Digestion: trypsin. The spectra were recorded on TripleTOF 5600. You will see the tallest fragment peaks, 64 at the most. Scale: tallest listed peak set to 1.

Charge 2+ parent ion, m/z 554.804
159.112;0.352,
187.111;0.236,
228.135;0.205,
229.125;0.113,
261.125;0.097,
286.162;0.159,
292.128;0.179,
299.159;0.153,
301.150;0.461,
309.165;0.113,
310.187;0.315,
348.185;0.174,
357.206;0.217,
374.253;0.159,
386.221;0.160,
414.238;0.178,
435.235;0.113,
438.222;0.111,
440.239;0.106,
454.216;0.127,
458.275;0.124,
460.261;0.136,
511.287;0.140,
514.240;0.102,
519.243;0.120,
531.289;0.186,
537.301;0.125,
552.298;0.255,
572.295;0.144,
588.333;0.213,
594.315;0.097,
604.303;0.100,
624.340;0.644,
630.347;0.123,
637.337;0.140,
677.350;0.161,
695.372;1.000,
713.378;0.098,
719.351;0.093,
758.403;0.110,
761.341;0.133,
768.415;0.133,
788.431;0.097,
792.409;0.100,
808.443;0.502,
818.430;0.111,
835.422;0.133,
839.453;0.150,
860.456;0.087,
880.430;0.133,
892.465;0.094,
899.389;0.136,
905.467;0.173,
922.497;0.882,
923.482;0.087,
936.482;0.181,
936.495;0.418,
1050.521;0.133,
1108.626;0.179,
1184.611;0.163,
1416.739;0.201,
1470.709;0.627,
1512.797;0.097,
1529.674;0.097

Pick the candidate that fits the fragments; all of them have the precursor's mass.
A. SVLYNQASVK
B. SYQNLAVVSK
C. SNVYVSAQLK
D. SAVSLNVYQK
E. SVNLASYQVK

Option E. b and y ions matched in the spectrum: 3 for A, 1 for B, 3 for C, 3 for D and 11 for E.

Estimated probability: 0.99
Matched peaks: 159.112 a2 | 187.111 b2 | 228.135 internal NL | 292.128 internal YQ | 301.150 b3 | 348.185 y6(2+) | 414.238 b4 | 511.287 y9(2+) | 537.301 y4 | 572.295 b6 | 624.340 y5 | 677.350 y6-H2O | 695.372 y6 | 808.443 y7 | 905.467 y8-NH3 | 922.497 y8